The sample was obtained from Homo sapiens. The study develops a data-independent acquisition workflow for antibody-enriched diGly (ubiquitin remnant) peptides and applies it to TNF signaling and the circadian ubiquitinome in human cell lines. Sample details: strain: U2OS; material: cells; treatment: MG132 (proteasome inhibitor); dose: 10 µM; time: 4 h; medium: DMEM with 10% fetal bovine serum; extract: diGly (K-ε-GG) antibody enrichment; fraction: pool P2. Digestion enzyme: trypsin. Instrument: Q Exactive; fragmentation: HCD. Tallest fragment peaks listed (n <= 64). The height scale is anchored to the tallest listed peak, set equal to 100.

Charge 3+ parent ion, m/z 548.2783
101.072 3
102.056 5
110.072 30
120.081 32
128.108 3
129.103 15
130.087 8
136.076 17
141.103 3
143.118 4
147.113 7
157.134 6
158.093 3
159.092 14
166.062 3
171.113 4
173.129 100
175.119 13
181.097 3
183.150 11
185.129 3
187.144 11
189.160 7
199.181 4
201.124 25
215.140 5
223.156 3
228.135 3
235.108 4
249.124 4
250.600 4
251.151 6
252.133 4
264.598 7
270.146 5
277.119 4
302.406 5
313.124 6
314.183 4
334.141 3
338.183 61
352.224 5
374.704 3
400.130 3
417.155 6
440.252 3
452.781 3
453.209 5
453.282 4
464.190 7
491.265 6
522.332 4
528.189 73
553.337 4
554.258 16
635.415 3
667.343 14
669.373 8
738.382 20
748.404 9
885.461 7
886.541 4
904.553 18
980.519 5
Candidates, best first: {"SLADFEK(gg)ALTDYR": "probable"}
PTMs: a diglycine remnant of ubiquitin on K7 | Chemical formula: C72H111N19O25 | Monoisotopic mass: 1641.7998 Da | Explained intensity: 51%
Marked peaks: a2 at 173.129, y2 at 338.183, immonium F at 120.081, b2 at 201.124, y6 at 738.382, immonium Y at 136.076, y4 at 554.258, y5 at 667.343, y1 at 175.119, int LT-28 at 187.144, int LA-28 at 157.134, int LT at 215.140, y3 at 453.209, y7 at 980.519, immonium E at 102.056, int K(gg)A at 314.183, int FE at 277.119, int FE-28 at 249.124, int ADF at 334.141, int LA at 185.129, y1-17 at 158.093